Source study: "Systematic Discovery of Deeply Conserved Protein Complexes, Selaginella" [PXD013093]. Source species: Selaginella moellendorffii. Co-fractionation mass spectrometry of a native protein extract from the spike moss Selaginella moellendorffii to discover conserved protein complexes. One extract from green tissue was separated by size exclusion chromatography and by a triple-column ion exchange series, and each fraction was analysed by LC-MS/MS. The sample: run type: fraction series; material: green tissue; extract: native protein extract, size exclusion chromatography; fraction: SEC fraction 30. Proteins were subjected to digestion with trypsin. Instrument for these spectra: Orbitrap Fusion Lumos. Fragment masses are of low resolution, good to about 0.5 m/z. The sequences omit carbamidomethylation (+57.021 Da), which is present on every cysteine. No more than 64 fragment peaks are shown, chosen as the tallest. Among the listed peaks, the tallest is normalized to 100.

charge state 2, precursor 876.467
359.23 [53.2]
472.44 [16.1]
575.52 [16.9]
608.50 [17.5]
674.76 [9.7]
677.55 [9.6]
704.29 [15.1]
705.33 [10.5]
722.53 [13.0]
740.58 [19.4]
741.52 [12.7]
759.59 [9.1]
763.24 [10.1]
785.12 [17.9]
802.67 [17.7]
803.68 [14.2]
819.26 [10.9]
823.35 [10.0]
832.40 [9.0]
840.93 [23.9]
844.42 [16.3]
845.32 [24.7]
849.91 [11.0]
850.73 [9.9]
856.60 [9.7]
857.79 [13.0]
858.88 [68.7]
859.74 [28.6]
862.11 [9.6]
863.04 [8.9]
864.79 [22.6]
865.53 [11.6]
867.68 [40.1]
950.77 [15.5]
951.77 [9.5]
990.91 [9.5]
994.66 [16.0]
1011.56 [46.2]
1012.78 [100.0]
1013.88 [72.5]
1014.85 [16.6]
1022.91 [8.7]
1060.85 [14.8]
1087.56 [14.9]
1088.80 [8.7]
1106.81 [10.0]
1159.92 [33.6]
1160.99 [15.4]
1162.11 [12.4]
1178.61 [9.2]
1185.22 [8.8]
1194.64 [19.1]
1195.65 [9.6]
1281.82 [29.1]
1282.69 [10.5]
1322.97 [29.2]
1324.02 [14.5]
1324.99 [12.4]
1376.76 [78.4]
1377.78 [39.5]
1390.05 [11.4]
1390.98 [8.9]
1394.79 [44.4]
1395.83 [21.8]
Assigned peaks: b(4) 359.23, y(5) 575.52, y(6) 674.76, b(7)-H2O 722.53, b(7) 740.58, y(8) 802.67, p-H2O(2+) 867.68, b(9) 950.77, b(9) 13C 951.77, y(10) 1012.78, y(10) 13C 1013.88, y(11) 1159.92, y(11) 13C 1160.99, y(12) 1322.97, y(12) 13C 1324.02, b(14) 1390.05, b(14) 13C 1390.98
ID: ALSSAYM[Oxidation]PIGAVLVSEK - high, 99%
Elemental formula: C78H130N18O25S; Calculated mass: 1750.9175 Da; Explained intensity: 36%; Bond coverage: 8 of 16; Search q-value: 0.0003